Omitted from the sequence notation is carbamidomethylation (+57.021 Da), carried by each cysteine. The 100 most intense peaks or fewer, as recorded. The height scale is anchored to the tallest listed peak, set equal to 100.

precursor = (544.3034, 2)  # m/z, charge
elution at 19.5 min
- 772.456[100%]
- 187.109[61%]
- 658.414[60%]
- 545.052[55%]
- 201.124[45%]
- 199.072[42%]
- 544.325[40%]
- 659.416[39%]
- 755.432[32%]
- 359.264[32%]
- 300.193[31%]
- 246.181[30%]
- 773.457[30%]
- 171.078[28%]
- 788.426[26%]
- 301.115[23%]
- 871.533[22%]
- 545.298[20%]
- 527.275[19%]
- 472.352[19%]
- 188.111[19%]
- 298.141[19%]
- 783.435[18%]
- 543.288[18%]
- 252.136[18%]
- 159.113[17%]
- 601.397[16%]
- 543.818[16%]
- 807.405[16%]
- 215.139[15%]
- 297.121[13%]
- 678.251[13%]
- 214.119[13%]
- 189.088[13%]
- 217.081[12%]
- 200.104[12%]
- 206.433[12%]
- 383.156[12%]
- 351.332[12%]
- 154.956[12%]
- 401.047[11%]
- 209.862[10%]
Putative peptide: ESVNGEILVK
P(correct): 99%
Formula: C47H82N12O17; Calculated monoisotopic mass: 1086.5921 Da; Mass error: +0.1 ppm; Intensity explained: 56%; Backbone bonds with an ion: 7 of 9; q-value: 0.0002; Precursor neutral mass: 1086.592 Da; Residues the ladder does not order: E1-S2, V9-K10
Identified fragments:
internal SV-CO: 159.113
internal SV: 187.109
internal SV 13C: 188.111
a2: 189.088
b2-H2O: 199.072
internal VN: 214.119
b2: 217.081
y2: 246.181
b3-H2O: 298.141
internal NGE: 301.115
y3: 359.264
y4: 472.352
y5: 601.397
y6: 658.414
y6 13C: 659.416
y7-NH3: 755.432
y7: 772.456
y7 13C: 773.457
y8: 871.533

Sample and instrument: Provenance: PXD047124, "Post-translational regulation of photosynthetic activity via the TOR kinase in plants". Sample origin: Nicotiana benthamiana. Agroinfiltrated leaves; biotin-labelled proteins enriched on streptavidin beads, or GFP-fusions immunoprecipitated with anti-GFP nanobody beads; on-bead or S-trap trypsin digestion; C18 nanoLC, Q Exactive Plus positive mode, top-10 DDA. Sample details: material: leaf; treatment: biotin labelling; extract: streptavidin enrichment of biotinylated proteins. Peptides were generated by digestion with trypsin. MS/MS fragmentation: HCD.